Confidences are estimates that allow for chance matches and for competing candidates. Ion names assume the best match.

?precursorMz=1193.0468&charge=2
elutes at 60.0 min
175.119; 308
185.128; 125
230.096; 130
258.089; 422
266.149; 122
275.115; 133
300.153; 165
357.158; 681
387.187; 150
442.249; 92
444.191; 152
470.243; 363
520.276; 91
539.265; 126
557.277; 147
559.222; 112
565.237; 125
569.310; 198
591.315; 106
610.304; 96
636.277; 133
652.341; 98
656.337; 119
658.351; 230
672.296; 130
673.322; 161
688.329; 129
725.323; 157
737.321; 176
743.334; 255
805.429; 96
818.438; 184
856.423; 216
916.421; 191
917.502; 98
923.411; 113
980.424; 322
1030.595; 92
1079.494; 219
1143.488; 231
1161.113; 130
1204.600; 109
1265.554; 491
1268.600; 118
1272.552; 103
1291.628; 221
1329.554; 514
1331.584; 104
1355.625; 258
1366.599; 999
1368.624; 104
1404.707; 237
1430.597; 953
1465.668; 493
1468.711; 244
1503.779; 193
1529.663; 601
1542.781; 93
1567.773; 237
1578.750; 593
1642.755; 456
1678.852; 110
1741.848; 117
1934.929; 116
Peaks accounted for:
y1 +R: 175.119
y4 +NM[+15.9949]E: 565.237
y5 +A: 636.277
y6 +T: 737.321
y7 +W: 923.411
y8 +G: 980.424
y9 +Y: 1143.488
y11 +GE: 1329.554
y12 +T: 1430.597
y13 +V: 1529.663
y14 +L: 1642.755
b2 +LA: 185.128
b3 +D: 300.153
b4 +S: 387.187
b7 +PC[+57.0215]V: 743.334
b8 +L: 856.423
y6-CH4SO: 673.322
y8-CH4SO: 916.421
y9-CH4SO: 1079.494
y11-CH4SO: 1265.554
y12-CH4SO: 1366.599
y13-CH4SO: 1465.668
y14-CH4SO: 1578.750
b7-H2O: 725.323
int PC[+57.0215]V: 357.158
int SPC[+57.0215]V: 444.191
int PC[+57.0215]VL: 470.243
int PC[+57.0215]VLV: 569.310
Interpretation: LADSPC[+57.0215]VLVTGEYGWTANM[+15.9949]ER
Confidence: high, 99%
Chemical formula: C102H157N27O35S2
Precursor mass error: +0.6 ppm
Observed mass: 2384.079 Da
Stretches of unproven order: L1-A2, P5-V7, G11-E12, N18-E20

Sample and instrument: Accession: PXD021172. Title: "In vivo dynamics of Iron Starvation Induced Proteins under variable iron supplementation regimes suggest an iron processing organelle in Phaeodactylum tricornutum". Source species: Phaeodactylum tricornutum. Experimental condition: material: cells. Enzyme: trypsin. Which instrument? Q Exactive Plus.